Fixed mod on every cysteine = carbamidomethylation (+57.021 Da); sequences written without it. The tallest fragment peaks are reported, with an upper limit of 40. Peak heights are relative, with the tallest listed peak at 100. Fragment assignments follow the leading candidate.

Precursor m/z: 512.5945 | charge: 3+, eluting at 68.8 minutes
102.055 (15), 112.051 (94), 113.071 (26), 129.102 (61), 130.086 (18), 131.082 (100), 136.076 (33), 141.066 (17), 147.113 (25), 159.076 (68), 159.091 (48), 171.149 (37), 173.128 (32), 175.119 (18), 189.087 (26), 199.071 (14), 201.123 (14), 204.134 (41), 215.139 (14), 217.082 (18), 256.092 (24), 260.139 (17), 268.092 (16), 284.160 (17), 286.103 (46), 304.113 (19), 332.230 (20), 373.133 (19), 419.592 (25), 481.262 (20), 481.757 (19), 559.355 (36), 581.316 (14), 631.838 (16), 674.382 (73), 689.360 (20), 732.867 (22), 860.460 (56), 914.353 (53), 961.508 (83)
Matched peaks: 131.082: a2+, 961.508: y8+, 674.382: y6+, 159.076: b2+, 129.102: y1-H2O+, 860.460: y7+, 159.091: Imm-W, 286.103: internal SDT-H2O, 204.134: y2+, 559.355: y5+, 173.128: internal SI-CO, 189.087: internal TS, 147.113: y1+, 256.092: b3-H2O+, 732.867: y13++, 332.230: y3+, 481.262: y8++, 304.113: internal SDT, 217.082: internal DT, 130.086: y1-NH3+, 141.066: b2-H2O+, 631.838: y11++, 199.071: internal DT-H2O, 201.123: internal SI, 581.316: y10++, 215.139: internal IT
Proposed peptide: ASDTSITWN[+0.9840]NLKGK (confident, 98%)
PTMs: deamidation on N9
Molecular formula: C66H106N18O24
Monoisotopic mass: 1534.7627 Da
Matched intensity: 69%
Bond coverage: 11 of 13
Neutral mass: 1534.762 Da
Order not shown by the fragments: S5-I6, N10-L11

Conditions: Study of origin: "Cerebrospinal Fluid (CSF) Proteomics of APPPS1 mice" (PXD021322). The sample was obtained from Mus musculus. Conditions of this sample: material: cerebrospinal fluid; time: adult. Digestion was done with trypsin. The spectra come from Q Exactive, and fragmentation was by HCD.